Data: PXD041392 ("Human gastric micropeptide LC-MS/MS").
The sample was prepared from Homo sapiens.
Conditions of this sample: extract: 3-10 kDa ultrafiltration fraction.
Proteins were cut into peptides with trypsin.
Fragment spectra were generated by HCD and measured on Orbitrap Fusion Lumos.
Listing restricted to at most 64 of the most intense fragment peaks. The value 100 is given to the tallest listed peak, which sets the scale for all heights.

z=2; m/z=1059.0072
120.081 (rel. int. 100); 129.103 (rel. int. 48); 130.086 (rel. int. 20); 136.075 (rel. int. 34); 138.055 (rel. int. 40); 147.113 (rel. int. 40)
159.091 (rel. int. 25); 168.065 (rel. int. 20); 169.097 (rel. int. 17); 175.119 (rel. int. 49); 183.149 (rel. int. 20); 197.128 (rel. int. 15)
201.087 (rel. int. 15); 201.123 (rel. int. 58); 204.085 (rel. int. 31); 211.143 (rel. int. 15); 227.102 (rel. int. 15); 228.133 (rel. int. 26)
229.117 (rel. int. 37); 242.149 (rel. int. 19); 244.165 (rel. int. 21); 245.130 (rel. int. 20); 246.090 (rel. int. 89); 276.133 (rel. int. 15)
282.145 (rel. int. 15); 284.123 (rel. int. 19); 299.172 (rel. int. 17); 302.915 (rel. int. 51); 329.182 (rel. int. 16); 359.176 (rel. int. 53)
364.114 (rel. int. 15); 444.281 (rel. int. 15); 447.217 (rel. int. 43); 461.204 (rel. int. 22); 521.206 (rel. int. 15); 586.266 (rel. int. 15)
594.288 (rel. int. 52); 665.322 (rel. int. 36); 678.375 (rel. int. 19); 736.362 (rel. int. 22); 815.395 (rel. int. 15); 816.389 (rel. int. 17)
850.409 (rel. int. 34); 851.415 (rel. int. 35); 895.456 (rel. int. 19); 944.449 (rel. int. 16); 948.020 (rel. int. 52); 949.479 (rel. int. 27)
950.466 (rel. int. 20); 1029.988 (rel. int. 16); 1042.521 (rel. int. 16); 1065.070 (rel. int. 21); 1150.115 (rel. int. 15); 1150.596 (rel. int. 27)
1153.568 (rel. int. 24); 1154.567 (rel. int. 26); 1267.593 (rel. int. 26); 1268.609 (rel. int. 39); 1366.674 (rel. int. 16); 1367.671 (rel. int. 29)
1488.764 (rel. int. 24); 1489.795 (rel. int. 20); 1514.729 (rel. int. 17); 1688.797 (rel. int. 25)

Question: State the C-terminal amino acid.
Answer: K, lysine.

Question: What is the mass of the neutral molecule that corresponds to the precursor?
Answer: Subtract 1.00728 from the m/z and multiply the result by 2: 2116.000 Da.

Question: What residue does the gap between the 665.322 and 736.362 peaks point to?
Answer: With a residue mass of 71.037, alanine (A) matches the gap of 71.040.

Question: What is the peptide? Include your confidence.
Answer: MNLASSFVNGFVNAAFGQDK
Conf.: 0.99

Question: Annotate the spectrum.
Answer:
147.11  y1
447.22  y4
594.29  y5
665.32  y6
736.36  y7
949.48  y9
1153.57  y11
1366.67  y13
246.09  b2
359.18  b3
850.41  b8
1267.59  b12
129.10  y1-18
130.09  y1-17
586.27  b6-18
276.13  internal AFG
299.17  internal NLA
120.08  Imm-F
851.42  b8 13C
1154.57  y11 13C

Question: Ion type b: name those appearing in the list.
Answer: b2, b3, b8 and b12.

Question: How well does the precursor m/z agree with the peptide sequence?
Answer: m/z calculated: 1059.0097. Resulting error: -2.3 ppm.

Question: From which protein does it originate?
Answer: 26S proteasome non-ATPase regulatory subunit 2 (PSMD2, Q13200), residues 370 to 389.

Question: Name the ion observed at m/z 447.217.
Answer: m/z 447.217 is labelled y4, which refers to the last 4 residues (GQDK), charge 1+.